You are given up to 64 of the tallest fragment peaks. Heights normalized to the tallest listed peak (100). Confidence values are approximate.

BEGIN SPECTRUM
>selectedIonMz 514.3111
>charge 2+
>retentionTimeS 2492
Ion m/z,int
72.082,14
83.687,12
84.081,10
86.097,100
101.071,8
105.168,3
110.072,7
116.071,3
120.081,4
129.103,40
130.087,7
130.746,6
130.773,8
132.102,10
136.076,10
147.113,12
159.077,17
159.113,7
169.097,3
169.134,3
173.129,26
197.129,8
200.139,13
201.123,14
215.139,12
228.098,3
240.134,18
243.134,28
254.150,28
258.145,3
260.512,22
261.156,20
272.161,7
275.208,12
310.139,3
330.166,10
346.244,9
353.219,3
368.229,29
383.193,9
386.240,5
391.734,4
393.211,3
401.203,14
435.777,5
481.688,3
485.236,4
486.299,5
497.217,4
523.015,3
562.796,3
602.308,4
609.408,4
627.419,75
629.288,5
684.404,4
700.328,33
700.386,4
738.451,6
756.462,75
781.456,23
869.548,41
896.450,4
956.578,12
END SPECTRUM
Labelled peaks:
147.113 y1
275.208 y2
346.244 y3
627.419 y6
756.462 y7
869.548 y8
956.578 y9
159.077 b2
272.161 b3
401.203 b4
129.103 y1-18
130.087 y1-17
738.451 y7-18
254.150 b3-18
383.193 b4-18
169.097 internal-PA
173.129 internal-SL-28
200.139 internal-AK
201.123 internal-SL
215.139 internal-LE-28
240.134 internal-PAA
243.134 internal-LE
330.166 internal-SLE
353.219 internal-LPAA
368.229 internal-PAAK
84.081 imm. K-17
86.097 imm. L/I
Possible identities: {"ASLELPAAKK": "almost certain"}
Modified residues: none
Matched intensity: 70%
Bond coverage: 7 of 9
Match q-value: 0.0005
Organism: Homo sapiens
Observed mass: 1026.608 Da

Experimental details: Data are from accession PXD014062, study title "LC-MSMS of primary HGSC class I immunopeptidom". Species sampled: Homo sapiens. The sample: material: ovarian tumor tissue; clinical group: high-grade serous ovarian carcinoma; extract: MHC class I immunoprecipitated peptides (W6/32). Was there a digestion step? No, the peptides were measured without protease treatment. Measured on Q Exactive HF.